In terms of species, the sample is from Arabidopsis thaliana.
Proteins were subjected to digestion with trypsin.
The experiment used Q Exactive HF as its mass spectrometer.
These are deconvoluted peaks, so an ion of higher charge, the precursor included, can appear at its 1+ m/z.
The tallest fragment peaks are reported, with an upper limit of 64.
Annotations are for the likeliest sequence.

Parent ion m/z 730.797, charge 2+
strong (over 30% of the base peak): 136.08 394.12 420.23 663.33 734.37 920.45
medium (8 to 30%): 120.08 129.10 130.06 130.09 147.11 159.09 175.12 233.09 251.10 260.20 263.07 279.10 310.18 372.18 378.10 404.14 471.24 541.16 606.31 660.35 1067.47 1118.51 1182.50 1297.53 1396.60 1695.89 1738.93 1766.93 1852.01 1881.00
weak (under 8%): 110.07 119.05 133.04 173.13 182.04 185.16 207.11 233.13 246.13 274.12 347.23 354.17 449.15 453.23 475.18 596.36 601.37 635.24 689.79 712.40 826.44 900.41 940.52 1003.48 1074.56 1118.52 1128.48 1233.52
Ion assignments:
y1-H2O 129.10
y1-NH3 130.09
imm(C(cam)) 133.04
imm(Y) 136.08
y1 147.11
imm(W) 159.09
int. C(cam)I-CO 246.13
a2 251.10
y2 260.20
int. DM(ox) 263.07
int. C(cam)I 274.12
b2 279.10
int. DDM(ox) 378.10
b3 394.12
int. GWC(cam) 404.14
y3 420.23
int. DM(ox)W 449.15
int. AGWC(cam) 475.18
b4 541.16
y4 606.31
y5 663.33
y6 734.37
y7 920.45
y8-CH4SO 1003.48
y8 1067.47
y9-CH4SO 1118.51
y9 1182.50
y10 1297.53
Possible sequences:
- YDDM(ox)WAGWC(cam)IK, probability 0.99
Modified residues: oxidation on M4 and carbamidomethylation on C9
Elemental formula: C66H89N15O19S2
Calculated monoisotopic mass: 1459.5901 Da
Explained intensity: 69%
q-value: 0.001
Residues whose order the peaks leave open: none